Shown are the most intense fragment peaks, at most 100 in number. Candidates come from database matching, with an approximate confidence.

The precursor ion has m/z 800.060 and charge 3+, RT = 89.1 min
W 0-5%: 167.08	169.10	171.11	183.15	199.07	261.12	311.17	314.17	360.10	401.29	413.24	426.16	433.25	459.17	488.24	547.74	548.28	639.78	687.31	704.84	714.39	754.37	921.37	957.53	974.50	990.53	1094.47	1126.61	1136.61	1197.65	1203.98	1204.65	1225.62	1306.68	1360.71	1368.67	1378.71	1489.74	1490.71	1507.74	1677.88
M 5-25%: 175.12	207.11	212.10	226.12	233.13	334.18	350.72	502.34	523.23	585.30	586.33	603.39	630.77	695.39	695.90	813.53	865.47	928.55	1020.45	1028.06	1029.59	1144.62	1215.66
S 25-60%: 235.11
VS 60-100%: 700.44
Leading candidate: AYVVDLDDEYADTDIPTTLIR [0.99]
PTMs: none | Molecular formula: C106H164N24O39 | Theoretical neutral mass: 2397.1588 Da | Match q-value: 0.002 | Source protein: Protein Red (Ik, Q9Z1M8) | Observed mass: 2397.158 Da
Annotated peaks: y1+ 175.12 | a2+ 207.11 | b2+ 235.11 | internal VVD 314.17 | b3+ 334.18 | y6++ 350.72 | internal DDE 360.10 | y3+ 401.29 | internal IPTT 413.24 | b4+ 433.25 | internal DLDD 459.17 | y4+ 502.34 | b5+ 548.28 | y5+ 603.39 | y6+ 700.44 | y7+ 813.53 | y8+ 928.55 | b9+ 1020.45 | y9+ 1029.59 | y10-H2O+ 1126.61 | y10+ 1144.62 | y11-H2O+ 1197.65 | y11+ 1215.66 | y12-H2O+ 1360.71 | y12+ 1378.71 | y13-H2O+ 1489.74

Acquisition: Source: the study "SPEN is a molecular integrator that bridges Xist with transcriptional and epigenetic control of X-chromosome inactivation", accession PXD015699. This sample is of Mus musculus origin. Protease used: trypsin. The mass spectrometer used was Q Exactive HF-X, with HCD as the fragmentation method.